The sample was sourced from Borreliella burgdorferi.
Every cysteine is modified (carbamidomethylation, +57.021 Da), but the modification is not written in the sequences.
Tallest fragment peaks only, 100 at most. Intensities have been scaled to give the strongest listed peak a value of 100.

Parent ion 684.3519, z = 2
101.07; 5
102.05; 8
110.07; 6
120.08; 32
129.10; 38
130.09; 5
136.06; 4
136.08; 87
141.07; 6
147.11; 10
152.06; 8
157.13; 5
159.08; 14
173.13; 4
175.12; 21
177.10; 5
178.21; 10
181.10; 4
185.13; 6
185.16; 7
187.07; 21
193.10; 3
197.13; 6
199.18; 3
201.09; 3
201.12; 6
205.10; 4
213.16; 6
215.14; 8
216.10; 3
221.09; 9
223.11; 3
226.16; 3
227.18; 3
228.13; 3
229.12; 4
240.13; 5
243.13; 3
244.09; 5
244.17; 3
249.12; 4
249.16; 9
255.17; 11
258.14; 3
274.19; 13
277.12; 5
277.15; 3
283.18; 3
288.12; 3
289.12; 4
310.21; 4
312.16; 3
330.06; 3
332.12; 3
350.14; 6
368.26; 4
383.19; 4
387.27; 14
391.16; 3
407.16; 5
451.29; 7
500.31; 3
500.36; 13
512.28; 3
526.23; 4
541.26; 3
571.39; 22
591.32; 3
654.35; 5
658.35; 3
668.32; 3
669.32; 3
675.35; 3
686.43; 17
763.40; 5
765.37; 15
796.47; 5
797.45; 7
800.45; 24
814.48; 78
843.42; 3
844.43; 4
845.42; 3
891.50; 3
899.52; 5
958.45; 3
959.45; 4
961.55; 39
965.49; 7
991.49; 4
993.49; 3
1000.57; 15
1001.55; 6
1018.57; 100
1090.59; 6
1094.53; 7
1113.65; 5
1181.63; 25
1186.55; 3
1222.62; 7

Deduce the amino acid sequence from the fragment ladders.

The precursor sits at m/z 684.3519 with charge 2+, so the neutral mass is 1366.689 Da.

y series (read from the C-terminus; start 19.018, water plus a proton):
y1 175.12: +156.10 = R
y2 274.19: +99.07 = V
y3 387.27: +113.08 = L/I
y4 500.36: +113.09 = L/I
y5 571.39: +71.03 = A
y6 686.43: +115.04 = possibly D
y7 814.48: +128.05 = Q
y8 961.55: +147.07 = F
y9 1018.57: +57.02 = G
y10 1181.63: +163.06 = Y
MH+ - last y ion: 186.07 = tentatively W, or A + D, or E + G, order unknown

b series, N-terminal residue first, counted from a proton (1.007):
b? 187.07: +186.06 = tentatively W, or A + D, or E + G, order unknown
b? 350.14: +163.07 = Y
b? 407.16: +57.02 = G

Together the steps give <186.06>YGFQ<115.04>ALLVR, with each open stretch written as its mass. L = Leu or Ile.

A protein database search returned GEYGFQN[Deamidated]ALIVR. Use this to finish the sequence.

Gap 186.06 -> GE (186.064)
Gap 115.04 -> N[Deamidated] (115.027)
Calculated mass 1366.688 Da; observed 1366.689 Da.

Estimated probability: 99%
Identified fragments:
  101.07 imm Q
  102.05 imm E
  120.08 imm F
  136.08 imm Y
  157.13 int(AL-CO)
  159.08 a(2)
  175.12 y(1)
  177.10 int(GF-CO)
  185.13 int(AL)
  185.16 int(IV-CO)
  187.07 b(2)
  193.10 int(YG-CO)
  199.18 int(LI-CO)
  205.10 int(GF)
  213.16 int(IV)
  216.10 int(QN[Deamidated]-CO)
  221.09 int(YG)
  227.18 int(LI)
  244.09 int(QN[Deamidated])
  274.19 y(2)
  332.12 b(3)-H2O
  350.14 b(3)
  387.27 y(3)
  391.16 int(FQN[Deamidated])
  407.16 b(4)
  500.36 y(4)
  571.39 y(5)
  591.32 y(10)++
  675.35 precursor-H2O++
  686.43 y(6)
  797.45 y(7)-NH3
  814.48 y(7)
  961.55 y(8)
  1001.55 y(9)-NH3
  1018.57 y(9)
  1181.63 y(10)